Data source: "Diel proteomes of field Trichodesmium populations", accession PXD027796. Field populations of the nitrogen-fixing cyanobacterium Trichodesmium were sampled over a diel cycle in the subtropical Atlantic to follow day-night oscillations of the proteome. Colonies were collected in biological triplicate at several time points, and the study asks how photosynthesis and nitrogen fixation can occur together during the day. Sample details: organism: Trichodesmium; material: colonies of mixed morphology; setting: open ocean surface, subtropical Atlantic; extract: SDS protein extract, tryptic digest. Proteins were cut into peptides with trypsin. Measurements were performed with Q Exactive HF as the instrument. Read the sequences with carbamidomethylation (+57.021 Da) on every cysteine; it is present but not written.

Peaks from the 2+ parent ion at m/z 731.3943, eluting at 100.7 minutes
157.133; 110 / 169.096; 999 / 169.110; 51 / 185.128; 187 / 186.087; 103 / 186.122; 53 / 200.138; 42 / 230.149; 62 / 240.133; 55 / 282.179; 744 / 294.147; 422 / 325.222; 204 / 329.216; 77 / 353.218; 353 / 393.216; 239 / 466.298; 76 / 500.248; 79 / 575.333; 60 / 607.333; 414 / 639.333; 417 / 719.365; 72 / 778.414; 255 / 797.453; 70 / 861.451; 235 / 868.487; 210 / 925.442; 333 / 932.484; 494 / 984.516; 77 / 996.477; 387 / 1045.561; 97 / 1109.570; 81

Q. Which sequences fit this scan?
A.
- LAPALAM[+15.9949]GNTLVM[+15.9949]K (confident)

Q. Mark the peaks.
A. 157.133: a2, 169.096: int AP, 185.128: b2, 230.149: y2-CH4SO, 240.133: int APA, 282.179: b3, 294.147: y2, 325.222: a4, 329.216: y3-CH4SO, 353.218: b4, 393.216: y3, 466.298: b5, 607.333: y12-CH4SO 2+, 639.333: y12 2+, 778.414: y7, 861.451: y8-CH4SO, 925.442: y8, 932.484: y9-CH4SO, 996.477: y9, 1045.561: y10-CH4SO, 1109.570: y10

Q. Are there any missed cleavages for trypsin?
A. No missed sites.

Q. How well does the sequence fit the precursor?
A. The m/z calculates to 731.3938, so the error is +0.6 ppm.

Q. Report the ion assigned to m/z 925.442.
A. For m/z 925.442, the assignment is y8: the last 8 residues (MGNTLVMK), charge 1+.

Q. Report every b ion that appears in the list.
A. b2, b3, b4 and b5.